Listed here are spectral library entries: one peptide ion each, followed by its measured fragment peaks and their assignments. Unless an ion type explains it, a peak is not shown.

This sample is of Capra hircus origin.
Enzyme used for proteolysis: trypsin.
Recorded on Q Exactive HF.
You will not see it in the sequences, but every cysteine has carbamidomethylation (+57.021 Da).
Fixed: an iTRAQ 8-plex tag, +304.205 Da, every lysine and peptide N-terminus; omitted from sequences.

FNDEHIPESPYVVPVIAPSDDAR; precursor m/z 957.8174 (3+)
110.071 <100> "H immonium"
136.076 <24> "Y immonium"
175.118 <13> "y1"
246.157 <84> "y2"
296.124 <22> "internal-PES-18"
314.136 <31> "internal-PES"
360.193 <18> "internal-PYV"
361.186 <32> "y3"
474.229 <47> "b5^2"
574.252 <23> "internal-PESPY"
643.265 <20> "y6-17"
660.296 <24> "y6"
681.342 <46> "b3"
731.331 <25> "y7"
810.394 <60> "b4"
844.417 <26> "y8"
919.462 <28> "a5"
943.475 <14> "y9"
947.448 <89> "b5"
1032.544 <15> "a6"
1040.545 <94> "y10"
1060.530 <45> "b6"
Conf.: almost certain

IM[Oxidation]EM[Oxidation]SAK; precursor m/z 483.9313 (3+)
102.055 <22> "E immonium"
390.297 <15> "a1"
418.293 <100> "b1"
451.317 <53> "y1"
522.351 <14> "y2"
565.329 <19> "b2"
609.382 <22> "y3"
694.371 <23> "b3"
Conf.: almost certain

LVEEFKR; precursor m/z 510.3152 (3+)
102.055 <38> "E immonium"
112.087 <18> "R-17 immonium"
158.092 <21> "y1-17"
175.119 <84> "y1"
390.299 <16> "a1"
418.293 <100> "b1"
433.263 <52> "y4-18^2"
442.268 <20> "y4^2"
506.789 <12> "y5^2"
517.362 <39> "b2"
646.402 <17> "b3"
775.439 <13> "b4"
1012.573 <11> "y5"
1111.644 <14> "y6"
Conf.: almost certain